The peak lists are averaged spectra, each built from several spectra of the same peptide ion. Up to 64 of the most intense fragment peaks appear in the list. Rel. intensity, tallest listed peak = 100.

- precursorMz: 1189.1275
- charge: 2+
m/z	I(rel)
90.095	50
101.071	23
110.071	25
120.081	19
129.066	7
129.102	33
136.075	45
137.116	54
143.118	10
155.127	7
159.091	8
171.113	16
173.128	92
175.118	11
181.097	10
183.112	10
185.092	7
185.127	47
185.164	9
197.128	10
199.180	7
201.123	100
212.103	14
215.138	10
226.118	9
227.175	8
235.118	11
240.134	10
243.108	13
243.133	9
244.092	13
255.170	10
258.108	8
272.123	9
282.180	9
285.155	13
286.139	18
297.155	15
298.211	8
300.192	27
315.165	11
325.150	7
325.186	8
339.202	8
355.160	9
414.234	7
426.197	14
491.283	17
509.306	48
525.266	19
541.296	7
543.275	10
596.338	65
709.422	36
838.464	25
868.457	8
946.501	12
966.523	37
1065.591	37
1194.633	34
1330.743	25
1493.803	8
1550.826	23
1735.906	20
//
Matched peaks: {"185.13": "y1+ +R(+10)", "298.21": "y2+ +L", "509.31": "y4+ +PN", "596.34": "y5+ +S", "709.42": "y6+ +I", "838.46": "y7+ +E", "966.52": "y8+ +Q", "1065.59": "y9+ +V", "1194.63": "y10+ +E", "1330.74": "y11+ +K(+8)", "1493.80": "y12+ +Y", "1550.83": "y13+ +G", "1735.91": "y15+ +GQ", "868.46": "y15++", "946.50": "y17++ +GV", "201.12": "b2+ +TV", "300.19": "b3+ +V", "543.28": "b6+ +ADG", "183.11": "b2-H2O+", "282.18": "b3-H2O+", "525.27": "b6-H2O+", "173.13": "a2+", "143.12": "VA-CO internal", "171.11": "VA internal", "185.09": "SP internal", "212.10": "PN internal", "215.14": "EI-CO internal", "243.11": "GQG internal", "243.13": "EI internal", "244.09": "ADG internal", "258.11": "QE internal", "272.12": "DGV internal", "285.16": "VGQ internal", "286.14": "VAD internal", "325.19": "PNL internal", "101.07": "imm. Q", "136.08": "imm. Y"}
Assignment: TVVADGVGQGYK(+8)EVQEISPNLR(+10) (confidence 99%)
Formula: C90[13C]12H167N23[15N]6O35; From protein: UPF0325 protein YaeH (yaeH, P62768); Position in protein: 56-77

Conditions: Source species: Escherichia coli. The method of fragmentation was HCD.